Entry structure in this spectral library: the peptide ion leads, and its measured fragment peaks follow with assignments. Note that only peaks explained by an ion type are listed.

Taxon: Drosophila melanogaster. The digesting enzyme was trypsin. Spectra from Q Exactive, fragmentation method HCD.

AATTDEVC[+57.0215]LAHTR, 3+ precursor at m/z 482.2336
102.056	28	imm E
110.072	34	imm H
115.087	100	a2
133.044	32	imm C(cam)
143.082	45	b2
158.093	19	y1-NH3
175.122	49	y1
276.166	31	y2
413.226	45	y3
484.265	77	y4
597.347	56	y5
757.378	48	y6
856.442	15	y7
Probability correct: 0.99

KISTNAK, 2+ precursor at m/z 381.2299
101.108	6	a1
129.103	100	y1-H2O
130.087	26	y1-NH3
147.113	34	y1
218.150	24	y2
287.135	7	TNA internal
303.131	7	STN internal
315.167	10	y3-NH3
332.194	12	y3
374.168	8	STNA internal
433.242	8	y4
520.274	28	y5
633.357	13	y6
Probability correct: 0.99

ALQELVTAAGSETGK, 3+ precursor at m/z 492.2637
101.071	41	imm Q
102.055	23	imm E
129.102	100	y1-H2O
130.086	30	y1-NH3
147.113	66	y1
157.134	51	a2
185.128	22	b2
204.135	34	y2
305.183	46	y3
313.187	18	b3
371.193	28	LQE internal
442.228	22	b4
578.280	43	y6
649.320	37	y7
Probability correct: 0.99